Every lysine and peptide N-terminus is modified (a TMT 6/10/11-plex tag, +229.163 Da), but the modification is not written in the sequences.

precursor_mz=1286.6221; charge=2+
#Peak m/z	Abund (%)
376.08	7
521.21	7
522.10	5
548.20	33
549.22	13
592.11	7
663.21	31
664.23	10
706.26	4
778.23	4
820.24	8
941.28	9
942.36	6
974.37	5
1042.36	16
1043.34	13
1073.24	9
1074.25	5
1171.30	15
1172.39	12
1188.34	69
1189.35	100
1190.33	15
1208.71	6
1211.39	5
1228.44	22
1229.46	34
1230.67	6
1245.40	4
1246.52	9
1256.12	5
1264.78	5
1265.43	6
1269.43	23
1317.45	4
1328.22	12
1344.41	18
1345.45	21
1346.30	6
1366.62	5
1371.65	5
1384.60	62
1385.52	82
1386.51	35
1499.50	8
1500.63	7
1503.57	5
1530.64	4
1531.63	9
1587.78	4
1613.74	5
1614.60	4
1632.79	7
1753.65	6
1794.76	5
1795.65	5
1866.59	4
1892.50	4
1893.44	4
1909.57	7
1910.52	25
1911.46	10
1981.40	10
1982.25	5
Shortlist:
1) QYAND(-18.01)NGVDGVWTYDDATK	0.85
Chemical formula: C108[13C]8H168N26[15N]2O38 | Intensity explained: 46% | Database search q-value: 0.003 | Precursor neutral mass: 2571.230 Da | Order taken from the database: Q1-Y2, D5-G7, A17-T18
Fragment assignments: y1+ +K 376.08 | y3+ +AT 548.20 | y4+ +D 663.21 | y5+ +D 778.23 | y6+ +Y 941.28 | y7+ +T 1042.36 | y8+ +W 1228.44 | y10+ +GV 1384.60 | y11+ +D 1499.50 | y15+ 1866.59 | b2+ +QY 521.21 | b3+ +A 592.11 | b4+ +N 706.26 | b7+ +D(-18.01)NG 974.37 | b8+ +V 1073.24 | b9+ +D 1188.34 | b10+ +G 1245.40 | b11+ +V 1344.41 | b12+ +W 1530.64 | b14+ +TY 1794.76 | b15+ +D 1909.57 | y8-NH3+ 1211.39 | y10-H2O+ 1366.62 | b9-NH3+ 1171.30 | b13-H2O+ 1613.74 | y3+ M+1 549.22 | y6+ M+1 942.36 | y7+ M+1 1043.34 | b8+ M+1 1074.25 | b9-NH3+ M+1 1172.39 | y11+ M+1 1500.63 | b14+ M+1 1795.65

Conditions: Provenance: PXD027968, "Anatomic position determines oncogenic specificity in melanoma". Organism of origin: Homo sapiens. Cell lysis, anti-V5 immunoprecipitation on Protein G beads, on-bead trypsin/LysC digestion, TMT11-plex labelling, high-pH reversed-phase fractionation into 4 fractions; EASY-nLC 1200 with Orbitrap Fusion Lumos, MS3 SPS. Sample details: strain: WM3918; material: melanoma cells; genotype: CRKL overexpression; extract: anti-V5 immunoprecipitation; multiplexed groups: V5-tagged CRKL bait (6 replicates) and untagged CRKL control (5 replicates). Peptides were generated by digestion with trypsin. Spectra were acquired by CID fragmentation; the instrument was Orbitrap Fusion Lumos. MS2 resolution: low (0.5 m/z tolerance).